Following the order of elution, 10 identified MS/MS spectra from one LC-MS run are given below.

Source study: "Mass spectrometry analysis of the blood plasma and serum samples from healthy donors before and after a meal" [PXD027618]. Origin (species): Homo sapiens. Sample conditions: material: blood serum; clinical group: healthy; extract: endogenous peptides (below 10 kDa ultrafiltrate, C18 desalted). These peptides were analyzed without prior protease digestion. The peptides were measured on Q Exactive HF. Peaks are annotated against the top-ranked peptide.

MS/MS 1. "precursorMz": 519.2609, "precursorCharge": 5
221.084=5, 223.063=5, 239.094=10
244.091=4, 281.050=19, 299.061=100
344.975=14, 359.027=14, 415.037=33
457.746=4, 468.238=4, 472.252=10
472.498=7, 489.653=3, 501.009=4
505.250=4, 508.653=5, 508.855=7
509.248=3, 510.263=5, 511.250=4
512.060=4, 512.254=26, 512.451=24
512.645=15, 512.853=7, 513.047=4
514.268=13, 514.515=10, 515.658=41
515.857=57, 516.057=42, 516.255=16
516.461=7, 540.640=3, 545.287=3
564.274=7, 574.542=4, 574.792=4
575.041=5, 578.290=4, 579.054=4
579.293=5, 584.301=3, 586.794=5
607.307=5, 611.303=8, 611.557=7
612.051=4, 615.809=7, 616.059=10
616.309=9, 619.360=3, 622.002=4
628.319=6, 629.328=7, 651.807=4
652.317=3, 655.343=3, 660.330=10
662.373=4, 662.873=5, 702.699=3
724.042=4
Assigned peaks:
mz,ion
515.86,precursor-NH3^5
516.06,precursor-NH3^5 M+1
515.66,precursor-H2O^5
512.25,y12+++
516.26,precursor-NH3^5 M+2
660.33,y10++
516.46,precursor-NH3^5 M+3
564.27,b9-H2O++
628.32,b10-H2O++
586.79,y9++
651.81,y10-NH3++
457.75,y7++
244.09,y2-H2O
655.34,y5
509.25,y4-H2O
What it could be: {"EEKRKEEESKFEEMKKKHEN": "fairly high"}
Modifications: none
Explained intensity: 34%
Measured neutral mass: 2591.268 Da

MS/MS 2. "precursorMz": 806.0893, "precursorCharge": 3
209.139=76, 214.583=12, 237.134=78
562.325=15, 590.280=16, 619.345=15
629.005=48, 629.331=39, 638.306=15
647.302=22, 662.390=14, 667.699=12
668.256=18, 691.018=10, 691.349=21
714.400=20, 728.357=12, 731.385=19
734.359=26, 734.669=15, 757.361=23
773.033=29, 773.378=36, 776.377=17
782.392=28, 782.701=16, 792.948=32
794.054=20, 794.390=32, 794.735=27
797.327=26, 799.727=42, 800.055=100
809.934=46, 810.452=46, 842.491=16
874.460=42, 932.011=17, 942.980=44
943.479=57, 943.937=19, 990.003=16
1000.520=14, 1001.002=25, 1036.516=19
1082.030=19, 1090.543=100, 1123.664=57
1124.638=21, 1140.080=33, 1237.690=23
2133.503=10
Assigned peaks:
mz,ion
237.13,b2
209.14,a2
1123.66,y11
943.48,b17-NH3++ M+1
942.98,b17-NH3++
1140.08,y21++
1237.69,y12
647.30,b11++
714.40,y7
932.01,y17++
842.49,y8
590.28,b10++
619.35,y12++
638.31,b11-H2O++
562.33,y11++
What it could be: {"HVSDDMKTHKNPALKAQSGPVR": "fairly high"}
Modifications: none
Explained intensity: 32%
Measured neutral mass: 2415.246 Da

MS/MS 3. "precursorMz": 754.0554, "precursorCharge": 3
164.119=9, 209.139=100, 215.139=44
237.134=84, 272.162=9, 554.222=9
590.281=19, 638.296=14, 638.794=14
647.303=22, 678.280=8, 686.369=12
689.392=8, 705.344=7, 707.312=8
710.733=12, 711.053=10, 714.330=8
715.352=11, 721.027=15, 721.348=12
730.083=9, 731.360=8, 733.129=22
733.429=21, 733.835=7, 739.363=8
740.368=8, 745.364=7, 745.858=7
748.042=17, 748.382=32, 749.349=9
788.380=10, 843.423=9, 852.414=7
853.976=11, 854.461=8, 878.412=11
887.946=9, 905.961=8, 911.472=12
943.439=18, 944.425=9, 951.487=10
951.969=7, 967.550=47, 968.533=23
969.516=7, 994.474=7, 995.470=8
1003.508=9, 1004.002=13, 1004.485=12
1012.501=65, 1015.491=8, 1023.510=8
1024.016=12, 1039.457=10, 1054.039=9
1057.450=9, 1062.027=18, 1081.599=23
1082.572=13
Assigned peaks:
mz,ion
209.14,a2
237.13,b2
1012.50,y19++
967.55,y10
215.14,y2
748.38,precursor-NH3+++
1081.60,y11
647.30,b11++
590.28,b10++
748.04,precursor-H2O+++
638.79,b11-NH3++
638.30,b11-H2O++
1004.00,y19-NH3++
911.47,y17++
1024.02,b19++ M+1
853.98,y16++
951.49,b17++
554.22,b5
272.16,y3
1003.51,y19-H2O++
843.42,b15-NH3++
1023.51,b19++
731.36,b13++
What it could be: {"HVSDDMKTHKNPALKAQSGPV": "fairly high"}
Modifications: none
Explained intensity: 58%
Measured neutral mass: 2259.144 Da

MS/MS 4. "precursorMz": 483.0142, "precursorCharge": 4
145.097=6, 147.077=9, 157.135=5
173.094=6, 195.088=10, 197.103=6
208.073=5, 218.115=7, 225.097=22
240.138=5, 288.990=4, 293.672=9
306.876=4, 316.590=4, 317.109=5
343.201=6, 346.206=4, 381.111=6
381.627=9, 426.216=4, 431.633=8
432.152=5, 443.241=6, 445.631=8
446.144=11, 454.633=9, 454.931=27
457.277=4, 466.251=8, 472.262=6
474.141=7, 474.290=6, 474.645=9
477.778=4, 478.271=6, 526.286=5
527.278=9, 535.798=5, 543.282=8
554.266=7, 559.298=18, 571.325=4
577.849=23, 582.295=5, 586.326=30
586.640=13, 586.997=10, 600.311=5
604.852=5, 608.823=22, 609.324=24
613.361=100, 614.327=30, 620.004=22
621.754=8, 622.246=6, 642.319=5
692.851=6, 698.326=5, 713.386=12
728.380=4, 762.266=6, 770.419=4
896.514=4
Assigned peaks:
mz,ion
586.33,y16+++
614.33,b6
609.32,y11++ M+1
608.82,y11++
620.00,y17+++
559.30,y10++
713.39,b7
147.08,y1
543.28,b5
218.12,y2
145.10,a2
173.09,b2
600.31,y11-NH3++
728.38,b14++
346.21,y3
457.28,y4-NH3
571.33,b16+++
What it could be: {"ATVRDAVVGRPSMDKKAQ": "high"}
Modifications: none
Explained intensity: 32%
Measured neutral mass: 1928.028 Da

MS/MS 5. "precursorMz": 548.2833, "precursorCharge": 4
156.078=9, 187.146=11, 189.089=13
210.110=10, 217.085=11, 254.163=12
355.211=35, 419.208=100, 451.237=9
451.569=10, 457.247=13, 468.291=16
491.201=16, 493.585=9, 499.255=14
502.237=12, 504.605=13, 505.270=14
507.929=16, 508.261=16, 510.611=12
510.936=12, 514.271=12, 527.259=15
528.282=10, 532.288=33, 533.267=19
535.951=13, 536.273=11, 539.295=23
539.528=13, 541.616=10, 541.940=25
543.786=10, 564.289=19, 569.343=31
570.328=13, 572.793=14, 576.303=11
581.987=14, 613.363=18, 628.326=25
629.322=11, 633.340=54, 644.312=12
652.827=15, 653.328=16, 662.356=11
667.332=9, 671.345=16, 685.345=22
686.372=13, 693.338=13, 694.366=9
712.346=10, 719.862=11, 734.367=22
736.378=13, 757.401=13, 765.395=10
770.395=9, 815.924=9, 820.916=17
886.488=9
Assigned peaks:
mz,ion
419.21,y3
633.34,y5
355.21,y3-CH4SO
532.29,y4
569.34,y5-CH4SO
628.33,b10++
685.35,b11++
564.29,b9++
820.92,b14-H2O++
468.29,y4-CH4SO
189.09,a2
719.86,b12-H2O++
217.09,b2
210.11,y3++
543.79,precursor-H2O++++
770.40,b13-H2O++
What it could be: {"SESVRRPWEKNSTTLPRM(ox)": "fairly high"}
Modifications: oxidation on M18
Explained intensity: 40%
Measured neutral mass: 2189.104 Da

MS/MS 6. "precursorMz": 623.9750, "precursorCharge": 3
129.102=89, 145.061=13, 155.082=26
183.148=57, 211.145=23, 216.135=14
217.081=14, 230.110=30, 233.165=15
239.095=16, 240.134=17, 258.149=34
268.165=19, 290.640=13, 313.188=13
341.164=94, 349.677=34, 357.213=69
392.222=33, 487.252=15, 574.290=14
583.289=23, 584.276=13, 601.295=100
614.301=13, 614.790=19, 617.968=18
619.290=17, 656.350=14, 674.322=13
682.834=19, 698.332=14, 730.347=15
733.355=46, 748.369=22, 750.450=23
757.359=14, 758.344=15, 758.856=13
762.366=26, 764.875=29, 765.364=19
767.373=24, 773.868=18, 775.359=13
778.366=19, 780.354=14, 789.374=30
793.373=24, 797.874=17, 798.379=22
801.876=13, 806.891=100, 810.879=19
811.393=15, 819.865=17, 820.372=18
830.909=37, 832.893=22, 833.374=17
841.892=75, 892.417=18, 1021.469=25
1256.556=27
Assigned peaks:
mz,ion
806.89,y15++
357.21,y4
733.36,y14++
258.15,b3
1021.47,y10
798.38,y15-NH3++
268.17,PGI internal
682.83,y13++
617.97,precursor-H2O+++
892.42,y9
240.13,b3-H2O
757.36,b14++
674.32,y13-NH3++
145.06,b2
What it could be: {"SGIFTNTKESSSHHPGIA": "fairly high"}
Modifications: none
Explained intensity: 25%
Measured neutral mass: 1868.903 Da

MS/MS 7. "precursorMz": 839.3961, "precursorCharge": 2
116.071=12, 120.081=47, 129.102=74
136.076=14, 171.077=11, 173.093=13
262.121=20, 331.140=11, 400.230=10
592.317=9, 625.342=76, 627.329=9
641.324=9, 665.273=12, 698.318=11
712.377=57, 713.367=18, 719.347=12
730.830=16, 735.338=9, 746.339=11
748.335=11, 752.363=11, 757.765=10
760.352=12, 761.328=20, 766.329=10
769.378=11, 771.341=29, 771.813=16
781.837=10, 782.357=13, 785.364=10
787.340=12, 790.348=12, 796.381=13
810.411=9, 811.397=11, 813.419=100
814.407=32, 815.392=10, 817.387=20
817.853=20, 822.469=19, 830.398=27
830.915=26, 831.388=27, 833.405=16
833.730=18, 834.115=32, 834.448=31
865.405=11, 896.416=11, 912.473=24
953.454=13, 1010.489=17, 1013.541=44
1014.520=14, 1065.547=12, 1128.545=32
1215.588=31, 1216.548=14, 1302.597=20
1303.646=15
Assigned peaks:
mz,ion
813.42,y8
625.34,y6
712.38,y7
120.08,immonium F
1013.54,y10
1128.55,y11
1215.59,y12
830.40,precursor-H2O++
912.47,y9
262.12,b3
173.09,y2
796.38,y8-NH3
116.07,y1
400.23,y4
What it could be: {"GGFNSSDTVTSPQRAGP": "high"}
Modifications: none
Explained intensity: 38%
Measured neutral mass: 1676.778 Da

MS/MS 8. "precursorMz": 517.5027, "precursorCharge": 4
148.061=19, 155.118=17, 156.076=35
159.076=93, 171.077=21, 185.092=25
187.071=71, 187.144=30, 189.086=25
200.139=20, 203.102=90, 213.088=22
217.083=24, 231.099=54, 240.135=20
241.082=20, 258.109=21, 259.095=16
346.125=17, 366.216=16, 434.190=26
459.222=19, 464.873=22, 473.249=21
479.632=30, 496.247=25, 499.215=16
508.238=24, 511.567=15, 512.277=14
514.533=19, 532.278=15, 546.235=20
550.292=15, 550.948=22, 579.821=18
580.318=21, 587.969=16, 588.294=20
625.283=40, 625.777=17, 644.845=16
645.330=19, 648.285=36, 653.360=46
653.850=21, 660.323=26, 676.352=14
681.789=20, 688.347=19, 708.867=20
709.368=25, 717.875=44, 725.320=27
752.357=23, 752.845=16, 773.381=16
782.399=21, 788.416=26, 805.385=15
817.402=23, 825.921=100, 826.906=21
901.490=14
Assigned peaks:
mz,ion
825.92,y13++
159.08,a2
187.07,b2
653.36,y10++
717.88,y11++
788.42,y6
660.32,y5
709.37,y11-NH3++
817.40,y13-NH3++
550.95,y13+++
782.40,y12++
580.32,y9++ M+1
258.11,y2-H2O
708.87,y11-H2O++
148.06,y1
579.82,y9++
346.13,ESE internal
259.10,y2-NH3
644.85,y10-NH3++
532.28,y4
What it could be: {"GETESEEFEKLKQKQQE": "high"}
Modifications: none
Explained intensity: 39%
Measured neutral mass: 2065.982 Da

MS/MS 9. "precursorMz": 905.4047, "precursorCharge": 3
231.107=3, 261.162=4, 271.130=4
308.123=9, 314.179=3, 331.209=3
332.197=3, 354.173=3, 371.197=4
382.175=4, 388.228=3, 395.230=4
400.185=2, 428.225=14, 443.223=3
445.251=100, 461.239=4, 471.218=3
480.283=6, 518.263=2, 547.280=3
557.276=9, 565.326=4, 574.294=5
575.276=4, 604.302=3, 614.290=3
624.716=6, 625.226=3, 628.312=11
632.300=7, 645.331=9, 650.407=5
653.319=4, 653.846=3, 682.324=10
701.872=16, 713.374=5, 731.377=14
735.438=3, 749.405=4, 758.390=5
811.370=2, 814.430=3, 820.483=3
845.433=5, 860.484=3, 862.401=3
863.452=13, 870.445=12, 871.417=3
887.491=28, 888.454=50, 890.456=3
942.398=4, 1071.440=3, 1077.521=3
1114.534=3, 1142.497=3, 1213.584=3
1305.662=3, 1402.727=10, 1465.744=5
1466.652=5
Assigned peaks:
mz,ion
682.32,y6
942.40,y8
1114.53,b10
1071.44,y9
1213.58,b11
1142.50,y10
811.37,y7
What it could be: {"AKAVLEEDEEVTEEAEMEPEDKGH": "fairly high"}
Modifications: none
Explained intensity: 6%
Measured neutral mass: 2713.192 Da

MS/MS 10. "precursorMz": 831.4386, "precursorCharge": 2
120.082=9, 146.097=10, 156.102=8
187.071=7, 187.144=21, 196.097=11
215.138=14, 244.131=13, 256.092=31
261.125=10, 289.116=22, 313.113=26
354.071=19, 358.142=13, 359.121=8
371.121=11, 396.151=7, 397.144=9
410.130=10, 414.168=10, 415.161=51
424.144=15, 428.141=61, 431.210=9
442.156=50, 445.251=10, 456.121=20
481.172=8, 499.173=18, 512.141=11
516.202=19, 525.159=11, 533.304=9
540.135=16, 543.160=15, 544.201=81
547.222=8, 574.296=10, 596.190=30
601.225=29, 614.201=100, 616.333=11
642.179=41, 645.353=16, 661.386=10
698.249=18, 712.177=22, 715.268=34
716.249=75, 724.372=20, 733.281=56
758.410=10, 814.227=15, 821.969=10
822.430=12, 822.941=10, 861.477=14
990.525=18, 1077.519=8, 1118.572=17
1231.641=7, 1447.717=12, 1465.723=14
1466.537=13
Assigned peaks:
mz,ion
187.14,a2
724.37,y13++
990.53,y9
1118.57,y10
861.48,y8
215.14,b2
822.43,precursor-H2O++
1447.72,y13
616.33,y11++
533.30,y5
431.21,b4
1231.64,y11
What it could be: {"TLTDLQEAEKTIGRS": "fairly high"}
Modifications: none
Explained intensity: 13%
Measured neutral mass: 1660.863 Da